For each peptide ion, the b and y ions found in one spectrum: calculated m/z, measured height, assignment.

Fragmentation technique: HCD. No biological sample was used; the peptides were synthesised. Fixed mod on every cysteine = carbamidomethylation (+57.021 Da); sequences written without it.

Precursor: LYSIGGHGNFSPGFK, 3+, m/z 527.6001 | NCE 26
-----
1104.522	2.73 "y11",
1047.501	0.46 "y10",
990.479	0.74 "y9",
853.420	4.96 "y8",
796.399	1.02 "y7",
734.354	23.11 "y14^2",
682.356	1.58 "y6",
652.823	100.00 "y13^2",
644.309	6.35 "b13^2",
609.307	10.05 "y12^2",
552.765	21.51 "y11^2",
535.287	1.71 "y5",
524.254	2.37 "y10^2",
495.743	4.28 "y9^2",
448.255	6.24 "y4",
364.187	2.29 "b3",
351.203	0.64 "y3",
341.682	0.15 "y6^2",
294.181	0.81 "y2",
277.155	10.68 "b2",
147.113	1.65 "y1"
-----

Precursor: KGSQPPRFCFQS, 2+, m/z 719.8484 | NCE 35
-----
1310.595	27.86 "y11",
1253.573	10.63 "y10",
1166.541	6.55 "y9",
1058.520	2.64 "b9",
1038.483	100.00 "y8",
941.430	20.78 "y7",
844.377	4.59 "y6",
751.421	3.21 "b7",
667.327	17.38 "b11^2",
603.298	7.30 "b10^2",
529.764	7.39 "b9^2",
519.745	5.47 "y8^2",
498.267	4.09 "b5",
401.214	10.35 "b4",
381.177	1.63 "y3",
273.156	8.81 "b3",
234.108	5.01 "y2",
186.124	16.88 "b2",
106.050	6.40 "y1"
-----

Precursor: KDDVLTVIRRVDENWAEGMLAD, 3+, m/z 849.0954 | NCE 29
-----
1209.092	9.95 "y21^2",
1171.102	43.90 "b20^2",
1151.578	10.17 "y20^2",
1114.560	100.00 "b19^2",
1094.065	3.88 "y19^2",
1049.040	56.10 "b18^2",
1044.531	4.05 "y18^2",
1020.529	18.48 "b17^2",
987.989	4.11 "y17^2",
956.008	11.46 "b16^2",
920.489	3.03 "b15^2",
827.450	3.88 "b14^2",
705.907	16.09 "b12^2",
318.166	5.81 "y3",
244.129	4.41 "b2",
205.082	29.59 "y2",
134.045	11.93 "y1"
-----